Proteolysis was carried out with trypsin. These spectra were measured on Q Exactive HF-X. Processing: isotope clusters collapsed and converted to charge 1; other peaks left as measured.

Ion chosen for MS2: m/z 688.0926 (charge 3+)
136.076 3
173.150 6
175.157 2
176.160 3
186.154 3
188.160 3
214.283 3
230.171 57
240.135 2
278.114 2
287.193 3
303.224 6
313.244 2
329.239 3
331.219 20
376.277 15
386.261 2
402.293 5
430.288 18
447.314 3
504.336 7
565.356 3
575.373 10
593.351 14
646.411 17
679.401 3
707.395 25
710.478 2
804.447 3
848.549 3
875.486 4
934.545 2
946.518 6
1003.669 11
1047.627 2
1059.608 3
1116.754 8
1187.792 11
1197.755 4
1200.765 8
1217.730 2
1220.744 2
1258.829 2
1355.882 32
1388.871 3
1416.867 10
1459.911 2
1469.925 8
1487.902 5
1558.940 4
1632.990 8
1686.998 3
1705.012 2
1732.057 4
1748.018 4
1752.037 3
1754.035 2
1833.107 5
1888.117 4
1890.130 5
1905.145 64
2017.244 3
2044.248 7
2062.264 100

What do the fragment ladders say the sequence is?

The neutral mass calculated from the precursor m/z 688.0926 and charge 3+ is 2061.256 Da.

y series, read from the C-terminus, beginning at water plus a proton (19.018):
y1 376.277: +357.259 = K(+229.16)
y2 504.336: +128.059 = Q
y3 575.373: +71.037 = A
y4 646.411: +71.038 = A
y5 1003.669: +357.258 = K(+229.16)
y6 1116.754: +113.085 = L/I
y7 1187.792: +71.038 = A
y8 1258.829: +71.037 = A
y9 1355.882: +97.053 = P
y10 1469.925: +114.043 = N
y11 1632.990: +163.065 = Y
y12 1732.057: +99.067 = V
Remaining mass between the last y ion and MH+: 330.21 = T with the terminal +229.16

Reading the b ions from the N-terminus, with a proton (1.007) as the start:
b1 331.219: +330.212 = T with the terminal +229.16
b2 430.288: +99.069 = V
b3 593.351: +163.063 = Y
b4 707.395: +114.044 = N
b5 804.447: +97.052 = P
b6 875.486: +71.039 = A
b7 946.518: +71.032 = A
b8 1059.608: +113.090 = L/I
b9 1416.867: +357.259 = K(+229.16)
b10 1487.902: +71.035 = A
b11 1558.940: +71.038 = A
b12 1686.998: +128.058 = Q
(MH+ - H2O) less the final b ion: 357.25 = K(+229.16)

The matched peptide reads [TMT6plex]-TVYNPAALK[TMT6plex]AAQK[TMT6plex] and has a calculated mass of 2061.255 Da. The steps do not tell L from I, so the letters chosen there are not shown by the ladders.

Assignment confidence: high, 99%
Peaks accounted for:
* 136.08 = imm. Y
* 230.17 = whole tag
* 240.14 = int PAA
* 278.11 = int YN
* 303.22 = a1+
* 331.22 = b1+
* 376.28 = y1+
* 402.29 = a2+
* 430.29 = b2+
* 504.34 = y2+
* 565.36 = a3+
* 575.37 = y3+
* 593.35 = b3+
* 646.41 = y4+
* 679.40 = a4+
* 707.40 = b4+
* 710.48 = int PAALK[TMT6plex]
* 804.45 = b5+
* 875.49 = b6+
* 946.52 = b7+
* 1003.67 = y5+
* 1059.61 = b8+
* 1116.75 = y6+
* 1187.79 = y7+
* 1258.83 = y8+
* 1355.88 = y9+
* 1388.87 = a9+
* 1416.87 = b9+
* 1459.91 = a10+
* 1469.93 = y10+
* 1487.90 = b10+
* 1558.94 = b11+
* 1632.99 = y11+
* 1687.00 = b12+
* 1732.06 = y12+
* 2062.26 = precursor+